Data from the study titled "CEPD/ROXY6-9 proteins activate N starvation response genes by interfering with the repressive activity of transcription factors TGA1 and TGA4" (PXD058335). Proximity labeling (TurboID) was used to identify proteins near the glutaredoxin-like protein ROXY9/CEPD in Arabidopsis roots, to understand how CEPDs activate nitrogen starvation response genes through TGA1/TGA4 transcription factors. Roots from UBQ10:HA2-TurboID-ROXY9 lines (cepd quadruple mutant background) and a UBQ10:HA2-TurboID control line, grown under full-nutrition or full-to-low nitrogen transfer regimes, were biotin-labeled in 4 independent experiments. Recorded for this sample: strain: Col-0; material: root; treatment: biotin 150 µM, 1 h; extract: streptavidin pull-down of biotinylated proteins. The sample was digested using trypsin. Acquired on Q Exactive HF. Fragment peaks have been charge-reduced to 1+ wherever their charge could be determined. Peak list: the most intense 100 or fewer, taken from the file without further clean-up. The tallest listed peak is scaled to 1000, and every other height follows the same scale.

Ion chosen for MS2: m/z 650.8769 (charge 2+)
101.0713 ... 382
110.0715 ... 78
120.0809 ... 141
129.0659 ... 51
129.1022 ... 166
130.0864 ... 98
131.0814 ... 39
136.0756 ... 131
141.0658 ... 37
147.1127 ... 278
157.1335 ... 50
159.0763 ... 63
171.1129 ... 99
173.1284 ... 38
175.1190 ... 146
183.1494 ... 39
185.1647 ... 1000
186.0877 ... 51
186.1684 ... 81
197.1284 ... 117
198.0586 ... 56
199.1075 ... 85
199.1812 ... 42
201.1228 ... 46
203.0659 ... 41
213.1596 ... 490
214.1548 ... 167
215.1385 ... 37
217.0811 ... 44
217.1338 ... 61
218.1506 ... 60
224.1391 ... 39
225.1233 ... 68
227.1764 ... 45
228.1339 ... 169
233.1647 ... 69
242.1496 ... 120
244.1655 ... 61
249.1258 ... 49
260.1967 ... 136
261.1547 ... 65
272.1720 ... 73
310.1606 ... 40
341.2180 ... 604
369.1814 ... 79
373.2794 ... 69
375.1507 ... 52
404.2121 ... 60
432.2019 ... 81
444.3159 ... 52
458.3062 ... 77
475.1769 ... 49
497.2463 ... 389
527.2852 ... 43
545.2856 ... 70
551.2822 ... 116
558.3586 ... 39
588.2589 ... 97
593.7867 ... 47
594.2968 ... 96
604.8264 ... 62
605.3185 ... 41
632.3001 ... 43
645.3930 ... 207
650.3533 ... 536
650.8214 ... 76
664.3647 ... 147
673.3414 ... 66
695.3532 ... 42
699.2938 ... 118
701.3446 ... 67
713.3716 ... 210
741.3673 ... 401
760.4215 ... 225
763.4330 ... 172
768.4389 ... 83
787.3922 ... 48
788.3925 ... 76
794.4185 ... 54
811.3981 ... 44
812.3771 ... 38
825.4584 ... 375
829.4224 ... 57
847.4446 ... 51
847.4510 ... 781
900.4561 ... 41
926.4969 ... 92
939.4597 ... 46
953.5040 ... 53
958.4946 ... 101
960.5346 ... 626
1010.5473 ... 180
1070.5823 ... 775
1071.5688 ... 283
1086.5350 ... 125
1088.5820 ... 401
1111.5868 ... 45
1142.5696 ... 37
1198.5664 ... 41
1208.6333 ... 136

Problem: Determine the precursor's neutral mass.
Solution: With 1.00728 as the proton mass, (m/z − 1.00728) × 2 = 1299.739 Da.

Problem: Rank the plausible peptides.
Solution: LVQLSDSNALIK
Estimated probability: 99%
Alternatives: -

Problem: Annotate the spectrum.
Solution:
m/z 147.1127: y1+
m/z 260.1967: y2+
m/z 373.2794: y3+
m/z 444.3159: y4+
m/z 558.3586: y5+
m/z 645.3930: y6+
m/z 760.4215: y7+
m/z 847.4510: y8+
m/z 960.5346: y9+
m/z 213.1596: b2+
m/z 341.2180: b3+
m/z 129.1022: y1-H2O+
m/z 130.0864: y1-NH3+
m/z 1070.5823: y10-H2O+
m/z 1071.5688: y10-NH3+
m/z 185.1647: a2+
m/z 173.1284: int. LS-CO
m/z 186.0877: int. NA
m/z 199.1812: int. LI-CO
m/z 201.1228: int. LS
m/z 203.0659: int. SD
m/z 214.1548: int. QL-CO
m/z 227.1764: int. LI
m/z 228.1339: int. VQ
m/z 242.1496: int. QL
m/z 101.0713: imm Q
m/z 186.1684: a2+ isotope

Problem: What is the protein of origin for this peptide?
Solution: Uncharacterized protein At2g28360 (Q9SKN4), residues 504 to 515; the same sequence is also encoded elsewhere (other genes: 4).

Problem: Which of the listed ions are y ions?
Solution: y1, y2, y3, y4, y5, y6, y7, y8 and y9.

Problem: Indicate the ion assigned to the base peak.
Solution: The identity of the m/z 185.1647 peak is a2+: the first 2 residues (LV), charge 1+, minus CO.

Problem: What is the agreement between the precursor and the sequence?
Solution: The calculated m/z is 650.8772, so the error is -0.4 ppm.